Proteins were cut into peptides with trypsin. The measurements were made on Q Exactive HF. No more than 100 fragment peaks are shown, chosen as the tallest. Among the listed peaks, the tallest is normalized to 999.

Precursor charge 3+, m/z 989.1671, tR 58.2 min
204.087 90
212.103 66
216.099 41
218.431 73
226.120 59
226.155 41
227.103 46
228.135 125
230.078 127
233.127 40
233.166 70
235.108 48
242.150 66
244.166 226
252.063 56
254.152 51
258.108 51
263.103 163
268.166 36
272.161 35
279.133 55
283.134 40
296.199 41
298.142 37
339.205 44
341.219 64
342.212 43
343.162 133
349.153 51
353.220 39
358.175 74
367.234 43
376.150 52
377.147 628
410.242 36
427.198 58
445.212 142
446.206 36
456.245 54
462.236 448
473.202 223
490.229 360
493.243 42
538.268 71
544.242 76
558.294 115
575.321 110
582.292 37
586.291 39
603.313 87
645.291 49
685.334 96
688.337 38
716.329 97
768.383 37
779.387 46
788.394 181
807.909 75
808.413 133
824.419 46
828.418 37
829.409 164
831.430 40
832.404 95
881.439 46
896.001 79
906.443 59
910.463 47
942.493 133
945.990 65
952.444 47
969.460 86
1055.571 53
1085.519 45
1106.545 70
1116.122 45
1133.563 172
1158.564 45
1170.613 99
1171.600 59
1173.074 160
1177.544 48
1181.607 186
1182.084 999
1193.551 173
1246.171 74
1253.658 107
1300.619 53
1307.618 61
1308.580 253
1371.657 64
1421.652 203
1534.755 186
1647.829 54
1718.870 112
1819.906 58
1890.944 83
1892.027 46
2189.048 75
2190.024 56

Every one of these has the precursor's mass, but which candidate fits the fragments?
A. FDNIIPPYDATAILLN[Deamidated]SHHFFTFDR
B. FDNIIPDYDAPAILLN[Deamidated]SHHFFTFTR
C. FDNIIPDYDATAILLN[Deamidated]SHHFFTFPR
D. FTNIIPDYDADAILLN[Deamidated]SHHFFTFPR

FDNIIPPYDATAILLN[Deamidated]SHHFFTFDR, choice A. Counting the matched b and y ions gives 22 for A, 6 for B, 6 for C and 0 for D.

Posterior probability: 99%
Fragment ions:
y20²⁺	1182.084
b3	377.147
a4	462.236
b4	490.229
y10	1308.580
b4-NH3	473.202
y11	1421.652
y12	1534.755
y9	1193.551
y19²⁺	1133.563
b2	263.103
y20-H2O²⁺	1173.074
y5²⁺	343.162
internal DN	230.078
internal NI	228.135
y14	1718.870
a5	575.321
y5	685.334
y6	832.404
b5	603.313
y7	969.460
y16	1890.944
internal PPYDA	544.242
internal PPY	358.175
y4	538.268
y16²⁺	945.990
internal NII	341.219
y15	1819.906
internal DNII	456.245
y13	1647.829
b12-H2O	1300.619
internal PYD	376.150
a3	349.153
internal PPYDAT	645.291
a2	235.108
y7-NH3	952.444
y15²⁺	910.463
y13²⁺	824.419
b5-NH3	586.291